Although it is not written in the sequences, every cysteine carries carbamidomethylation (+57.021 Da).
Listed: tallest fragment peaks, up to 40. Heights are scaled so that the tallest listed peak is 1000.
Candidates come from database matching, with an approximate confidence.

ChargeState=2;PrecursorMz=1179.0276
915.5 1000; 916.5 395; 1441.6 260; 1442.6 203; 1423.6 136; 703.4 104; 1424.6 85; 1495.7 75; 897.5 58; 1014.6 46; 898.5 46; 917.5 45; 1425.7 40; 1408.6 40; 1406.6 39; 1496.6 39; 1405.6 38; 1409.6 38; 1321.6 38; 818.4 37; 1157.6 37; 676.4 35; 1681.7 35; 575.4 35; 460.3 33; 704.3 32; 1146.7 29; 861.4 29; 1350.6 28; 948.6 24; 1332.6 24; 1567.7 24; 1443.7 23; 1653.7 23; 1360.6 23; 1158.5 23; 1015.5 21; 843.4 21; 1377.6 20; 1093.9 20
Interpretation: GLTFQ[Deamidated]QNASSM[Oxidation]CVPDQDTAIR via the M+1 peak
Estimated confidence: 70%
Not ruled out: GLTFQ[Deamidated]QNASSM[Oxidation]CVPDQ[Deamidated]DTAIR - 10%; GLTFQQ[Deamidated]NASSM[Oxidation]CVPDQ[Deamidated]DTAIR - 5%
Observed mass: 2356.041 Da (M+1 peak)
Fragment annotation (top candidate): 460.3 y_4; 575.4 y_5; 703.4 y_6; 818.4 y_7; 915.5 y_8; 1014.6 y_9; 1321.6 y_11; 1408.6 y_12; 1495.7 y_13; 676.4 b_6; 861.4 b_8; 948.6 b_9; 1441.6 b_13; 1653.7 b_15; 897.5 y_8-H2O; 1157.6 y_10-NH3; 843.4 b_8-H2O; 1423.6 b_13-H2O; 704.3 y_6 isotope; 916.5 y_8 isotope; 1015.5 y_9 isotope; 1158.5 y_10-NH3 isotope; 1409.6 y_12 isotope; 1442.6 b_13 isotope; 1496.6 y_13 isotope

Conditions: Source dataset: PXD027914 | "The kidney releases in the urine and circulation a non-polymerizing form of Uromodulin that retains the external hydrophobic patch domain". Source species: Homo sapiens. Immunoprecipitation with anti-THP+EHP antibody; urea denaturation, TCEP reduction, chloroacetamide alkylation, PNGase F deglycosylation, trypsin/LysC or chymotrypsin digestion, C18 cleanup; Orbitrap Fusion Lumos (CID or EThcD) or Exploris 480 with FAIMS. Conditions of this sample: method: Orbitrap Fusion Lumos, trypsin digest, CID. Enzyme: trypsin. These are CID spectra. The fragment scans are low resolution (about ±0.5 m/z).